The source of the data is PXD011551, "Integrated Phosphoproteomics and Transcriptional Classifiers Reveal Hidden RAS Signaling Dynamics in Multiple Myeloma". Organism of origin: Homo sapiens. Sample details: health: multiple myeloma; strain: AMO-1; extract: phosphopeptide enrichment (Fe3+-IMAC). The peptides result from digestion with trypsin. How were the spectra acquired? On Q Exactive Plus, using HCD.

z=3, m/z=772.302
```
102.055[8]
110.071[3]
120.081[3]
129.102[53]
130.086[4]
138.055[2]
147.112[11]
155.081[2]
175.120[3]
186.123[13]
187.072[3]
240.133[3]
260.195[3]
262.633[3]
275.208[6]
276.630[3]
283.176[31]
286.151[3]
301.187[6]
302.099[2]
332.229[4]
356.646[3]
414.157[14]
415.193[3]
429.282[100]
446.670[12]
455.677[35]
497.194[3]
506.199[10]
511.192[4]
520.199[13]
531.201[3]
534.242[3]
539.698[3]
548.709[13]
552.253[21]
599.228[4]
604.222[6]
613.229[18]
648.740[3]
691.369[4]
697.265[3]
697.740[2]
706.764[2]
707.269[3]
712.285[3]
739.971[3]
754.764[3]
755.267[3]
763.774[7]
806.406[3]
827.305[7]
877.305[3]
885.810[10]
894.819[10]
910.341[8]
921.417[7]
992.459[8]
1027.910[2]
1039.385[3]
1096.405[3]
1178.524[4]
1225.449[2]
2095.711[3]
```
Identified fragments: 147.112 = y1 +K | 275.208 = y2 +K | 332.229 = y3 +G | 429.282 = y4 +P | 691.369 = y6 +FD | 806.406 = y7 +D | 921.417 = y8 +D | 992.459 = y9 +A | 1178.524 = y11 +GE | 286.151 = b2 +ER | 415.193 = b3 +E | 552.253 = b4 +H | 276.630 = b4(2+) | 712.285 = b5 +C[Carbamidomethyl] | 356.646 = b5(2+) | 827.305 = b6 +D | 414.157 = b6(2+) | 697.740 = b11(2+) | 129.102 = y1-H2O | 130.086 = y1-NH3 | 534.242 = b4-H2O | 910.341 = b7-H3PO4 | 455.677 = b7-H3PO4(2+) | 1039.385 = b8-H3PO4 | 520.199 = b8-H3PO4(2+) | 1096.405 = b9-H3PO4 | 548.709 = b9-H3PO4(2+) | 1225.449 = b10-H3PO4 | 613.229 = b10-H3PO4(2+) | 648.740 = b11-H3PO4(2+) | 763.774 = b13-H3PO4(2+) | 877.305 = b14-H2O(2+) | 894.819 = b15-H3PO4(2+) | 102.055 = a1 | 155.081 = int. PG | 186.123 = int. GK | 187.072 = int. EG | 283.176 = int. PGK | 302.099 = int. ADD | 110.071 = imm(H) | 120.081 = imm(F)
First choice: EREHC[Carbamidomethyl]DT[Phospho]EGEADDFDPGKK
Probability correct: 99%
Competing matches: -
Theoretical neutral mass: 2313.8845 Da | Matched intensity: 83% | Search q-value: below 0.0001 | Protein: Bromodomain-containing protein 9 (BRD9, Q9H8M2) | Position in protein: 97-115 | Protein's organism: Homo sapiens | Precursor neutral mass: 2313.884 Da